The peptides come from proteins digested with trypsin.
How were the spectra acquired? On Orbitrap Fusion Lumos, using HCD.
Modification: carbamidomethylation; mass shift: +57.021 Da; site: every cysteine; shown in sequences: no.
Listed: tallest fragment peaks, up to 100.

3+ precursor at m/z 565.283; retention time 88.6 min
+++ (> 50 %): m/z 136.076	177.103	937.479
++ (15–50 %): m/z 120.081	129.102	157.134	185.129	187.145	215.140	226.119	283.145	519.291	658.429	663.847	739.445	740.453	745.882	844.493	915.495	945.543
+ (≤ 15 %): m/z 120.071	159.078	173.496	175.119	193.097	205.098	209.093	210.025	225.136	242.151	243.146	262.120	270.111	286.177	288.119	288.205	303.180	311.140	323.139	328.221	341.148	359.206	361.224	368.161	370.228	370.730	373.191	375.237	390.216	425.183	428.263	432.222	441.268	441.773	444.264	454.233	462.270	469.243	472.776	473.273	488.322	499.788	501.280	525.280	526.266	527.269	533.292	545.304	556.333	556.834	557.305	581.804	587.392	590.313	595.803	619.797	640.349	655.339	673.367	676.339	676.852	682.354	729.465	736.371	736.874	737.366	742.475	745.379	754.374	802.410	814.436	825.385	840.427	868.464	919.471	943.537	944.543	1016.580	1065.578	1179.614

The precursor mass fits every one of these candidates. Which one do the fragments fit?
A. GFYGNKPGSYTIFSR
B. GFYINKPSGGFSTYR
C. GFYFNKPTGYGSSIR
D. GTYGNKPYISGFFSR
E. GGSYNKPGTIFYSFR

C fits best. Count the b and y ions that match: 6 for A, 7 for B, 17 for C, 2 for D and 1 for E.

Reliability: 0.99
What each peak is: y9 = 937.48, immonium Y = 136.08, a2 = 177.10, immonium F = 120.08, y5 = 519.29, int. FY-CO = 283.15, y13²⁺ iso1 = 745.88, y12²⁺ = 663.85, y13²⁺ = 745.38, int. NK = 243.15, y10²⁺ = 533.29, b2 = 205.10, y8 = 840.43, y1 = 175.12, int. FY = 311.14, y11²⁺ = 590.31, y9-H2O = 919.47, y12-NH3²⁺ = 655.34, y9²⁺ = 469.24, y4 = 462.27, y6 = 682.35, int. FN = 262.12, b3 = 368.16, int. YFN = 425.18, y10 = 1065.58, y11 = 1179.61, y4-H2O = 444.26, y2 = 288.21, int. FNK = 390.22, y3 = 375.24, y11-NH3²⁺ = 581.80, int. TG = 159.08, y13-H2O²⁺ = 736.37, y5-H2O = 501.28